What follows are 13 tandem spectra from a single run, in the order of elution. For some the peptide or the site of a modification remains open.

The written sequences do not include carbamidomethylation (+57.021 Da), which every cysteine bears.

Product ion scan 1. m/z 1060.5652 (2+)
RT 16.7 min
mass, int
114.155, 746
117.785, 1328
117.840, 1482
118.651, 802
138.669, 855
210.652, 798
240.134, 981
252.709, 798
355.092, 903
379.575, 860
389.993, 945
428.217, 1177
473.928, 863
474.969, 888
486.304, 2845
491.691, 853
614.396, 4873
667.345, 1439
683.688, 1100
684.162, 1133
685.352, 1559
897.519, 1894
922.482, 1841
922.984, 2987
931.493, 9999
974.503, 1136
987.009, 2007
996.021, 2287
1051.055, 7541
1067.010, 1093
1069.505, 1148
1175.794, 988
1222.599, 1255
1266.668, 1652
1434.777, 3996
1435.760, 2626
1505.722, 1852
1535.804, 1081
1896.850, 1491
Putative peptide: EKPGTATPAPNGTPADKPNKK as its M+1 isotope (prob. 0.90)
Marked peaks: 240.134 [b2-H2O]; 428.217 [int PGTAT]; 486.304 [y4]; 614.396 [y5]; 667.345 [b7-H2O]; 685.352 [b7]; 897.519 [y8]; 922.482 [y19-H2O++]; 922.984 [y19-NH3++]; 931.493 [y19++]; 987.009 [b20++]; 1051.055 [precursor-H2O++]; 1222.599 [b13]; 1266.668 [y12]; 1434.777 [y14]; 1505.722 [b16]; 1535.804 [y15]

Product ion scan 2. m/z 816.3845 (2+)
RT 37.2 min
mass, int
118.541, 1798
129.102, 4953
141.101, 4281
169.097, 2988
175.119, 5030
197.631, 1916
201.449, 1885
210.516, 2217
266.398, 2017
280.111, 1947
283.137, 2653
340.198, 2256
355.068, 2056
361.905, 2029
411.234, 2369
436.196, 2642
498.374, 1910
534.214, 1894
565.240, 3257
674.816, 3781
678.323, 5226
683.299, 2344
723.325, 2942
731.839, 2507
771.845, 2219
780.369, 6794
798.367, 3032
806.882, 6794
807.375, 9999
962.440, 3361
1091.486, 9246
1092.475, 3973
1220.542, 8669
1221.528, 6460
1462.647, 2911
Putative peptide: APNKEEFHLETCR as its M+1 isotope (prob. 0.99)
Marked peaks: 141.101 [a2]; 169.097 [b2]; 175.119 [y1]; 283.137 [b3]; 340.198 [int PNK]; 411.234 [b4]; 436.196 [y3]; 565.240 [y4]; 674.816 [y10++]; 678.323 [y5]; 723.325 [y11-NH3++]; 731.839 [y11++]; 771.845 [y12-NH3++]; 780.369 [y12++]; 798.367 [b7-H2O]; 806.882 [precursor-H2O++]; 807.375 [precursor-NH3++]; 962.440 [y7]; 1091.486 [y8]; 1220.542 [y9]; 1462.647 [y11]

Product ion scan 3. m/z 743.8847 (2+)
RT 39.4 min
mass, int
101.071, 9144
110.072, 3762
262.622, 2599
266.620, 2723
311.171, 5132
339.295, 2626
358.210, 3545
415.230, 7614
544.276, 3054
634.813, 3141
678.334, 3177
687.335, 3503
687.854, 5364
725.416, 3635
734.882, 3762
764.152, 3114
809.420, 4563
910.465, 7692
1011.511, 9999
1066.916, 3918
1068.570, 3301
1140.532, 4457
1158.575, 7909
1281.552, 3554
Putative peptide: ISQFTTGTHVGPGGK (prob. 0.99)
Marked peaks: 101.071 [Q immonium]; 110.072 [H immonium]; 311.171 [b3-H2O]; 358.210 [y4]; 415.230 [y5]; 634.813 [y13-H2O++]; 678.334 [b6]; 687.335 [y14++]; 734.882 [precursor-H2O++]; 809.420 [y9]; 910.465 [y10]; 1011.511 [y11]; 1158.575 [y12]

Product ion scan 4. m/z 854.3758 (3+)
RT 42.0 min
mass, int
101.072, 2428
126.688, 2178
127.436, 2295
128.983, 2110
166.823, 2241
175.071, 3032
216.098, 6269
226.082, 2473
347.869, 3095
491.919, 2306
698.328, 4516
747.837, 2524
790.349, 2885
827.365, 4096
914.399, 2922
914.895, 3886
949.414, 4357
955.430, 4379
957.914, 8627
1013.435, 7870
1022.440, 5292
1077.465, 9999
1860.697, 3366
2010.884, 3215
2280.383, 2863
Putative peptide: SSSQQQSSTQHYQQQESMGFTR as its M+1 isotope (prob. 0.75) or SSSQQQ(deam)SSTQHYQQQESMGFTR (prob. 0.10)
The extra dalton could be deamidation or an isotope peak.
Marked peaks under the best match: 101.072 [Q immonium]; 175.071 [b2]; 216.098 [int SQ]; 698.328 [y6]; 747.837 [y12-NH3++]; 827.365 [y7]; 914.399 [y15++]; 914.895 [y15++ M+1]; 949.414 [y16-NH3++]; 955.430 [y8]; 957.914 [y16++]; 1013.435 [y17-NH3++]; 1077.465 [y18-NH3++]

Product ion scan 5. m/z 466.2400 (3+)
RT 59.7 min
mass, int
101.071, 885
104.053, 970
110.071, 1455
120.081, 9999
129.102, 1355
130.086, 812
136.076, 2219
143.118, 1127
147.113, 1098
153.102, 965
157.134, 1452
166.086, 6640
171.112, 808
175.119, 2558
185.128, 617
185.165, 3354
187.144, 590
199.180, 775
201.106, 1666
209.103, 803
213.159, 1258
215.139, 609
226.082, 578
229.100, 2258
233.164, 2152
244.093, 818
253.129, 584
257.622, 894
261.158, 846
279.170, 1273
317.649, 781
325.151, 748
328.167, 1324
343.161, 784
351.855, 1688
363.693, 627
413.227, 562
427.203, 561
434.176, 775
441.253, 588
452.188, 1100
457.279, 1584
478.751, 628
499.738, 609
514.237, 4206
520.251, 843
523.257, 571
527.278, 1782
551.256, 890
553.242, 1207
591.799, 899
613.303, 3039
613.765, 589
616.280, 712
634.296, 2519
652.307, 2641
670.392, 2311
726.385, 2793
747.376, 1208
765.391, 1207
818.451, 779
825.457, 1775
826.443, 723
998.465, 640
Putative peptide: QDVPMVLVSHDR as its M+1 isotope (prob. 0.99)
Marked peaks: 101.071 [a1]; 104.053 [M immonium]; 110.071 [H immonium]; 175.119 [y1]; 226.082 [b2-H2O]; 244.093 [b2]; 257.622 [y4++]; 325.151 [b3-H2O]; 328.167 [int VPM]; 343.161 [b3]; 351.855 [y9+++]; 363.693 [y6++]; 413.227 [y7++]; 427.203 [y3]; 441.253 [int PMVL]; 478.751 [y8++]; 514.237 [y4]; 527.278 [y9++]; 553.242 [b5-H2O]; 613.303 [y5]; 652.307 [b6-H2O]; 726.385 [y6]; 765.391 [b7-H2O]; 825.457 [y7]

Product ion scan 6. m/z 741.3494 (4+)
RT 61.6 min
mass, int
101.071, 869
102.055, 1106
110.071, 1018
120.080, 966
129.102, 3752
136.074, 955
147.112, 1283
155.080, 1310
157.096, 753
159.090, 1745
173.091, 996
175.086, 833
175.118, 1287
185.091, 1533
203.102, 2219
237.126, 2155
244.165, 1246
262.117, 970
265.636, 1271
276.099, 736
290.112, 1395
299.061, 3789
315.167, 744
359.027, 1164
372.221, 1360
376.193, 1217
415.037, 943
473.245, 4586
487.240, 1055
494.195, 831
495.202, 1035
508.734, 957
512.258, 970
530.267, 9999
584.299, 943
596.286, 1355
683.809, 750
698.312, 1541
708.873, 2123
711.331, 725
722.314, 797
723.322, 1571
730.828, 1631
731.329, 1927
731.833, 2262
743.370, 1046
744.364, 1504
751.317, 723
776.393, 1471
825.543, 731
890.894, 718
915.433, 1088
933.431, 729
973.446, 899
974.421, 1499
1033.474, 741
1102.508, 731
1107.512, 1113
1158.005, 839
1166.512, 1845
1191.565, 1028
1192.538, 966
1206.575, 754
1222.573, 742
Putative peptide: KSSQQGQLDEWDGKLESEN(deam)GGGVGPGSGR as its M+2 isotope (prob. 0.75) or KSSQQGQLDEWDGKLESENGGGVGPGSGR as its M+3 isotope (prob. 0.05) or other (prob. 0.20)
The extra dalton could be deamidation or an isotope peak.
Marked peaks under the best match: 101.071 [Q immonium]; 102.055 [E immonium]; 159.090 [W immonium]; 175.118 [y1]; 237.126 [y5++]; 265.636 [y6++]; 315.167 [y7++]; 376.193 [y4]; 473.245 [y5]; 512.258 [y6-H2O]; 530.267 [y6]; 743.370 [y9]; 744.364 [b7]; 915.433 [y11]; 1158.005 [b22-NH3++]; 1166.512 [b22++]; 1192.538 [y24-H2O++]

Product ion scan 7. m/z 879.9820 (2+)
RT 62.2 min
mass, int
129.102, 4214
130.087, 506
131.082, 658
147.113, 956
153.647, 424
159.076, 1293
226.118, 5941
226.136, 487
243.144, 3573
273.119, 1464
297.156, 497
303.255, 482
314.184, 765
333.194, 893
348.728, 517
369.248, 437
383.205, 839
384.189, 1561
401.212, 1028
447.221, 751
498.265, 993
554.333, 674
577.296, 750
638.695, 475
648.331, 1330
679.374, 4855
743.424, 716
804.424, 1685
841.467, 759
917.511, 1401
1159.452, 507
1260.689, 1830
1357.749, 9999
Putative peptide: SANKPPFVIGVAGGTASGK as its M+1 isotope (prob. 0.99)
Marked peaks: 129.102 [y1-H2O]; 130.087 [y1-NH3]; 131.082 [a2]; 147.113 [y1]; 159.076 [b2]; 243.144 [int NK]; 273.119 [b3]; 314.184 [int ANK]; 369.248 [int VIGV]; 383.205 [b4-H2O]; 384.189 [b4-NH3]; 401.212 [b4]; 498.265 [b5]; 554.333 [int PPFVI]; 577.296 [y7]; 648.331 [y8]; 679.374 [y15++]; 743.424 [y16++]; 804.424 [y10]; 841.467 [b8]; 917.511 [y11]; 1260.689 [y14]; 1357.749 [y15]

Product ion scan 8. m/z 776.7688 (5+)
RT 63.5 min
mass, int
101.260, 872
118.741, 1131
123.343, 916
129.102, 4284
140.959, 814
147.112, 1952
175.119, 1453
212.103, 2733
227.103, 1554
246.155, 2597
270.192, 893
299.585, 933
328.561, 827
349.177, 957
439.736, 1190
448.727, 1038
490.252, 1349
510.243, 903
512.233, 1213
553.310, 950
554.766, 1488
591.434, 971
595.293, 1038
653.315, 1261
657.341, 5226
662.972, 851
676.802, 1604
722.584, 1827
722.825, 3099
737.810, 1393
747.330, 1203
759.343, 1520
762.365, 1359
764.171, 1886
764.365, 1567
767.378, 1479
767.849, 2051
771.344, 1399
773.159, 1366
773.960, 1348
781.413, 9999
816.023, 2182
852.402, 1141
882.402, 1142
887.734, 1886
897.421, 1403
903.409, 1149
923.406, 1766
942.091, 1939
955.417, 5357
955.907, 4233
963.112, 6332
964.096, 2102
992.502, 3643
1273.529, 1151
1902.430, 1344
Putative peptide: LRPGEIDPNPESKPARPDPVDMDEDEKEM(ox)LSEAR as its M+1 isotope (prob. 0.90)
Marked peaks: 175.119 [y1]; 212.103 [int PN]; 227.103 [int PE]; 246.155 [y2]; 270.192 [b2]; 439.736 [b8++]; 490.252 [y8++]; 512.233 [int PGEID]; 553.310 [b5]; 554.766 [y9++]; 653.315 [b12++]; 657.341 [b18+++]; 676.802 [y11++]; 773.159 [precursor-NH3^5]; 781.413 [b7]; 816.023 [y21+++]; 887.734 [y23+++]; 923.406 [y16-CH4SO++]; 955.417 [y16++]; 963.112 [y25+++]; 992.502 [b9]

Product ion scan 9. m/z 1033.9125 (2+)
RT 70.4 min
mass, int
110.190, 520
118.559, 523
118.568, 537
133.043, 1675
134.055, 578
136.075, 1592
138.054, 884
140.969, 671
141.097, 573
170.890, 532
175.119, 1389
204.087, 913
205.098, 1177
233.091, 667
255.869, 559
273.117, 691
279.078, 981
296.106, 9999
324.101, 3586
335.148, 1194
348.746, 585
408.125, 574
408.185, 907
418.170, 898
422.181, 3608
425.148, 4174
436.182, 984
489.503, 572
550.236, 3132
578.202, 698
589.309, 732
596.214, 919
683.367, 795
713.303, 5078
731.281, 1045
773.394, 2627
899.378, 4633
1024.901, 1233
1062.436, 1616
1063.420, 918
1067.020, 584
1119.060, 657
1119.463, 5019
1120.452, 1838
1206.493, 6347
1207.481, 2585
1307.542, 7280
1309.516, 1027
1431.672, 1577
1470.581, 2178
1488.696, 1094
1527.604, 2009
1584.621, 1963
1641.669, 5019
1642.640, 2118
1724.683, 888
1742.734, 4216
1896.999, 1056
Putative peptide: CYTGGGYTSGYWYQSCR as its M+1 isotope (prob. 0.99)
Marked peaks: 133.043 [a1]; 136.075 [Y immonium]; 175.119 [y1]; 273.117 [int TGGG]; 296.106 [a2]; 324.101 [b2]; 335.148 [y2]; 422.181 [y3]; 425.148 [b3]; 550.236 [y4]; 578.202 [b6-H2O]; 596.214 [b6]; 713.303 [y5]; 899.378 [y6]; 1024.901 [precursor-NH3++]; 1062.436 [y7]; 1119.463 [y8]; 1206.493 [y9]; 1307.542 [y10]; 1641.669 [y14]; 1742.734 [y15]

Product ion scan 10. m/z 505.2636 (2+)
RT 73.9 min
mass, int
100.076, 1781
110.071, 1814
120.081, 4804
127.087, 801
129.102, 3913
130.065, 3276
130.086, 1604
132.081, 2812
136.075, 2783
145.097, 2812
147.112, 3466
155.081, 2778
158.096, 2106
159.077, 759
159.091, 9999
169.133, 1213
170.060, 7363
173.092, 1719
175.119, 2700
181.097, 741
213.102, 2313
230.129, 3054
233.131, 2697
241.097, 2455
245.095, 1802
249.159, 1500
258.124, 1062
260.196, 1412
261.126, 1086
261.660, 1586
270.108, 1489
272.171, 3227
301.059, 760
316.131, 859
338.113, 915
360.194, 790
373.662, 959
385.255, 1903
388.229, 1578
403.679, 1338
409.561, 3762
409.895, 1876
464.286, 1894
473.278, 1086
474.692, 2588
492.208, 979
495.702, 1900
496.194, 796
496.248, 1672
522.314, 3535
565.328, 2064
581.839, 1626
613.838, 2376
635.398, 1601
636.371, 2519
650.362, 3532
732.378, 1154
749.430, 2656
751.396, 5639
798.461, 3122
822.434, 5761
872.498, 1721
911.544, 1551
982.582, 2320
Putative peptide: WADATGFLK as its M+1 isotope (prob. 0.99)
Marked peaks: 120.081 [F immonium]; 129.102 [y1-H2O]; 130.086 [y1-NH3]; 147.112 [y1]; 159.091 [W immonium]; 230.129 [a2]; 258.124 [b2]; 260.196 [y2]; 464.286 [y4]; 496.248 [precursor-NH3++]; 565.328 [y5]; 636.371 [y6]; 751.396 [y7]; 822.434 [y8]

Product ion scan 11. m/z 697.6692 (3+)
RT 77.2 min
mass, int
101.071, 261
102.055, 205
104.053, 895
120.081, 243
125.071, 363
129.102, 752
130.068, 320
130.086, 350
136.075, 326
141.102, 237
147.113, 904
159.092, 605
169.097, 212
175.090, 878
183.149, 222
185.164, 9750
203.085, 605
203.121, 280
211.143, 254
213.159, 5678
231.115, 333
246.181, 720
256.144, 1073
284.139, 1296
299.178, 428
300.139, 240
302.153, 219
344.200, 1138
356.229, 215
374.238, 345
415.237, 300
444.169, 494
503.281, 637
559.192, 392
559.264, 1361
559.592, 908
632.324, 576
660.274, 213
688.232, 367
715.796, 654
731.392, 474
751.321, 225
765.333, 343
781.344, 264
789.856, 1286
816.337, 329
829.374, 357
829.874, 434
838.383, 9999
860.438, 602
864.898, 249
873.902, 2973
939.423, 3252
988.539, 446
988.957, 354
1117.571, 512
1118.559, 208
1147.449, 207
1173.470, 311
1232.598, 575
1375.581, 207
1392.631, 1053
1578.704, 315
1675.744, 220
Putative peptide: LVMAPWCDEKEVEEQVK as its M+1 isotope (prob. 0.99)
Marked peaks: 101.071 [Q immonium]; 102.055 [E immonium]; 104.053 [M immonium]; 129.102 [y1-H2O]; 130.086 [y1-NH3]; 141.102 [int AP-CO]; 147.113 [y1]; 159.092 [W immonium]; 169.097 [int AP]; 175.090 [int MA-CO]; 185.164 [a2]; 203.085 [int MA]; 203.121 [int VM-CO]; 213.159 [b2]; 231.115 [int VM]; 246.181 [y2]; 256.144 [int PW-CO]; 284.139 [int PW]; 300.139 [int MAP]; 302.153 [int VMA]; 344.200 [b3]; 356.229 [y3-H2O]; 374.238 [y3]; 415.237 [b4]; 444.169 [int PWC]; 503.281 [y4]; 559.192 [int PWCD]; 632.324 [y5]; 731.392 [y6]; 781.344 [y12-NH3++]; 789.856 [y12++]; 816.337 [int PWCDEK]; 829.374 [y13-H2O++]; 829.874 [y13-NH3++]; 838.383 [y13++]; 860.438 [y7]; 864.898 [y14-H2O++]; 873.902 [y14++]; 939.423 [y15++]; 988.957 [y16++]; 1117.571 [y9]; 1232.598 [y10]; 1392.631 [y11]; 1578.704 [y12]

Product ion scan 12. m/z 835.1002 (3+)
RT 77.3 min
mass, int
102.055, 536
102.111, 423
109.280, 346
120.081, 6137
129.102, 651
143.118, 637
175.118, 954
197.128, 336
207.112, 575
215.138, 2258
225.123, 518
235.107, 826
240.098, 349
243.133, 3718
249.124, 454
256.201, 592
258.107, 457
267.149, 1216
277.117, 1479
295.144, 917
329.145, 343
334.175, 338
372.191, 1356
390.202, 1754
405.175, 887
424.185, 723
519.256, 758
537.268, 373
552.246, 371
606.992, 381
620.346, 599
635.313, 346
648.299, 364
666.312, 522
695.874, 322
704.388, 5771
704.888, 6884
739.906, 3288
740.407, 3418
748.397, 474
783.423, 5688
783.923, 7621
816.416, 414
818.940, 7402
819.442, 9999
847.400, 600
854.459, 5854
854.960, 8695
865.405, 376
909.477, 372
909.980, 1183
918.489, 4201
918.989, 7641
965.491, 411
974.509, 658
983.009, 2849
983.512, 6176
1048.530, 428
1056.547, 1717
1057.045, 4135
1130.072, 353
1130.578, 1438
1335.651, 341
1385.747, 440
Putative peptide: ELFFEQAASAPAPVARPTPSSATR as its M+2 isotope (prob. 0.99)
Marked peaks: 102.055 [a1]; 120.081 [F immonium]; 175.118 [y1]; 197.128 [int PV]; 215.138 [a2]; 225.123 [b2-H2O]; 240.098 [int EQ-H2O]; 243.133 [b2]; 249.124 [int FE-CO]; 258.107 [int EQ]; 267.149 [int FF-CO]; 277.117 [int FE]; 295.144 [int FF]; 329.145 [int EQA]; 372.191 [b3-H2O]; 390.202 [b3]; 405.175 [int FEQ]; 424.185 [int FFE]; 519.256 [b4-H2O]; 537.268 [b4]; 552.246 [int FFEQ]; 620.346 [y12++]; 648.299 [b5-H2O]; 666.312 [b5]; 695.874 [y14-NH3++]; 704.388 [y14++]; 704.888 [y14++ M+1]; 739.906 [y15++]; 740.407 [y15++ M+1]; 783.423 [y16++]; 783.923 [y16++ M+1]; 816.416 [y8]; 818.940 [y17++]; 819.442 [y17++ M+1]; 847.400 [b7-H2O]; 854.459 [y18++]; 854.960 [y18++ M+1]; 865.405 [b7]; 909.477 [y19-H2O++]; 909.980 [y19-NH3++]; 918.489 [y19++]; 918.989 [y19++ M+1]; 983.009 [y20++]; 983.512 [y20++ M+1]; 1056.547 [y21++]; 1057.045 [y21++ M+1]; 1130.072 [y22++]; 1130.578 [y22++ M+1]

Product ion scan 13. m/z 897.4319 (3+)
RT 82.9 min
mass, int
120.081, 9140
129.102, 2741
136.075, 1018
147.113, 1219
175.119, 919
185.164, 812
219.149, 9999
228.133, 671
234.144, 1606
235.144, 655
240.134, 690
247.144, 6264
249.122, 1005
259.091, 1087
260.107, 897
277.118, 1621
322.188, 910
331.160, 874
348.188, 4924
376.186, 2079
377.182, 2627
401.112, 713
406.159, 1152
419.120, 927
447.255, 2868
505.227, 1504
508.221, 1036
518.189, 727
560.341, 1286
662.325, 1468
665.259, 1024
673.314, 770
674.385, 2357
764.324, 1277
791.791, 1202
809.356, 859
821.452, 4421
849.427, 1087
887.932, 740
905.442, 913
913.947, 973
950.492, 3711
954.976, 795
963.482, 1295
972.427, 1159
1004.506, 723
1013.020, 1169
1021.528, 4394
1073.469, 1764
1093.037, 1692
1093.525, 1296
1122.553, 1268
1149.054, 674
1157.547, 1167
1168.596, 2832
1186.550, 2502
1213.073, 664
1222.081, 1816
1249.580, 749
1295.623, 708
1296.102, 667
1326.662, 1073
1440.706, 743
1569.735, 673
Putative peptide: VFEECVVEKENGTFAEFNLVNSK as its M+1 isotope (prob. 0.99)
Marked peaks: 120.081 [F immonium]; 129.102 [y1-H2O]; 147.113 [y1]; 219.149 [a2]; 228.133 [int NL]; 234.144 [y2]; 247.144 [b2]; 249.122 [int TF]; 259.091 [int EE]; 260.107 [int CV]; 277.118 [int FE]; 331.160 [y3-NH3]; 348.188 [y3]; 376.186 [b3]; 377.182 [int GTFA]; 401.112 [int EEC-H2O]; 406.159 [int FEE]; 419.120 [int EEC]; 447.255 [y4]; 505.227 [b4]; 518.189 [int EECV]; 560.341 [y5]; 665.259 [b5]; 673.314 [b11-H2O++]; 674.385 [y6]; 764.324 [b6]; 821.452 [y7]; 849.427 [y15++]; 905.442 [y16-NH3++]; 913.947 [y16++]; 950.492 [y8]; 954.976 [y17-NH3++]; 963.482 [y17++]; 1004.506 [y9-NH3]; 1013.020 [y18++]; 1021.528 [y9]; 1093.037 [y19++]; 1157.547 [y20++]; 1168.596 [y10]; 1213.073 [y21-H2O++]; 1222.081 [y21++]; 1249.580 [b10]; 1295.623 [y22++]; 1326.662 [y12]; 1440.706 [y13]; 1569.735 [y14]

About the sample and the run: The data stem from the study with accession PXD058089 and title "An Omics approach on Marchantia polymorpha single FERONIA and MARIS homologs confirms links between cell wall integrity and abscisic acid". Derived from Marchantia polymorpha. Recorded for this sample: run type: fraction series; material: thallus with rhizoids; pooled conditions: Tak-1, Tak-2, Mpfer-1, Mpmri-1; extract: strong cation exchange fractionation; fraction: SCX fraction 8. Digestion: trypsin. Instrument: Q Exactive Plus (fragmentation by HCD).